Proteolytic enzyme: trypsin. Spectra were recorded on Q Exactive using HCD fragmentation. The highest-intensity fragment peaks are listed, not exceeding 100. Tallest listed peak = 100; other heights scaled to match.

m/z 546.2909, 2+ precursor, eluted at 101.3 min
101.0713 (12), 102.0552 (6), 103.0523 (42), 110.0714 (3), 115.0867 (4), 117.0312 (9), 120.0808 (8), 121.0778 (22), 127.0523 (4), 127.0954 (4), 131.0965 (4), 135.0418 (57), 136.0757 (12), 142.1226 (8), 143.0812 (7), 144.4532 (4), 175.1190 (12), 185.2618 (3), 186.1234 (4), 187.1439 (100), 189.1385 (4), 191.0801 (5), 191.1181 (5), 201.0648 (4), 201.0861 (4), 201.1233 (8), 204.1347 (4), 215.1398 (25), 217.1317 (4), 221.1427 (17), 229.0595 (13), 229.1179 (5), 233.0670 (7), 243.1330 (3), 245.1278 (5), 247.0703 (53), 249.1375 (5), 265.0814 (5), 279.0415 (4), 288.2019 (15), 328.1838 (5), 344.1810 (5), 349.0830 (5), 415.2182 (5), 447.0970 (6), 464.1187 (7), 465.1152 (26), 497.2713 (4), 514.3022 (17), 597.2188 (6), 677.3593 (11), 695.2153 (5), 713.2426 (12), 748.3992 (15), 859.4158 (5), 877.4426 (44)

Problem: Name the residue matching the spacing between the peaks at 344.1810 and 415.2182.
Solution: The spacing comes out at 71.0372. That corresponds to alanine (A), residue mass 71.0371.

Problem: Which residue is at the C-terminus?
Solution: R = arginine.

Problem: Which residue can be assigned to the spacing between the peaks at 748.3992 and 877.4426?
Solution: That is a gap of 129.0434, so it matches glutamate (E) (residue mass 129.0426).

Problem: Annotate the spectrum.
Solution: {"102.0552": "E immonium", "136.0757": "Y immonium", "175.1190": "y1", "187.1439": "a2", "215.1398": "b2", "249.1375": "y4-NH3++", "288.2019": "y2", "344.1810": "b3", "415.2182": "b4", "497.2713": "y4-NH3", "514.3022": "y4", "677.3593": "y5", "748.3992": "y6", "877.4426": "y7"}

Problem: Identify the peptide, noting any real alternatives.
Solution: TIEAYPELR - near certain

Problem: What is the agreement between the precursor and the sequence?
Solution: Referenced to the computed m/z of 546.2902, the error is +1.3 ppm.

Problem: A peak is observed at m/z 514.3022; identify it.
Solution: The peak at m/z 514.3022 comes from y4, that is, the last 4 residues (PELR), charge 1+.